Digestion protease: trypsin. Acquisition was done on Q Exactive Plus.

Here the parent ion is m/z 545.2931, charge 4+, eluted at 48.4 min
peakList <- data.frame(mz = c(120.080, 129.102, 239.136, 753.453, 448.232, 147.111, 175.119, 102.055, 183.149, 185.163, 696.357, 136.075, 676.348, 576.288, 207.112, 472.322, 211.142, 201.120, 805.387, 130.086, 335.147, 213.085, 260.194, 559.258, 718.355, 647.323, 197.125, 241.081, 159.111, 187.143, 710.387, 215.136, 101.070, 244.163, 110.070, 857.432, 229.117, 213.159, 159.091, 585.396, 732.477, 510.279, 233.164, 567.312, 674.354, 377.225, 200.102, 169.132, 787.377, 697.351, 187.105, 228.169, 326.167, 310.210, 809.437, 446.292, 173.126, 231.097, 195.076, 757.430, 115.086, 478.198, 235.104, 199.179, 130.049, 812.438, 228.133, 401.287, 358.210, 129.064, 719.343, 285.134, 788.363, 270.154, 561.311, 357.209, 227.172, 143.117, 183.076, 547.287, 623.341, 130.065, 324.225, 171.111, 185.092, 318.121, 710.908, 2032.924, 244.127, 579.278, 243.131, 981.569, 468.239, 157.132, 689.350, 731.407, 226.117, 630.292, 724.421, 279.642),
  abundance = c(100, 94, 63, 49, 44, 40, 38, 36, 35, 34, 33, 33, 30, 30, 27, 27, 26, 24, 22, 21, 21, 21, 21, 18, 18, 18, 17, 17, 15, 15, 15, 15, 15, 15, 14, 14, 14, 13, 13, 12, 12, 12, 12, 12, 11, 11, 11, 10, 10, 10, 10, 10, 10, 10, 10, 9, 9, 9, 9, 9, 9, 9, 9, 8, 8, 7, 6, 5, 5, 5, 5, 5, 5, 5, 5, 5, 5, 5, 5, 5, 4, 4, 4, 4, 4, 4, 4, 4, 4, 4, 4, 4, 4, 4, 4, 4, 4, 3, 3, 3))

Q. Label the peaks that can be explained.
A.
Imm-Q 101.070
Imm-E 102.055
Imm-H 110.070
Imm-F 120.080
y1 175.119
a2 183.149
int. AAG 200.102
b2 211.142
y2-17 318.121
b3 324.225
y2 335.147
int. PLF 358.210
y3 448.232
int. PHNE 478.198
y4-17 559.258
y4 576.288
y5-17 630.292
y5 647.323
b13^2+ 674.354
y6 718.355
b8 757.430
b17-17^2+ 857.432

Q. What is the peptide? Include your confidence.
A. IPLFSAAGLPHNEIAAQIC[+57.0215]R [99%]

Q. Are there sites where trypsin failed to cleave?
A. No missed sites.

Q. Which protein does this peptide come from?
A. V-type proton ATPase subunit B2 (VHA-B2, Q9SZN1), residues 162 to 181; number of other genes with the same peptide: 4.

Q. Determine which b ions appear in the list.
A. b2, b3, b8 and b13.

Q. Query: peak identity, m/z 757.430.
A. That's b8 at m/z 757.430, in other words the first 8 residues (IPLFSAAG), charge 1+.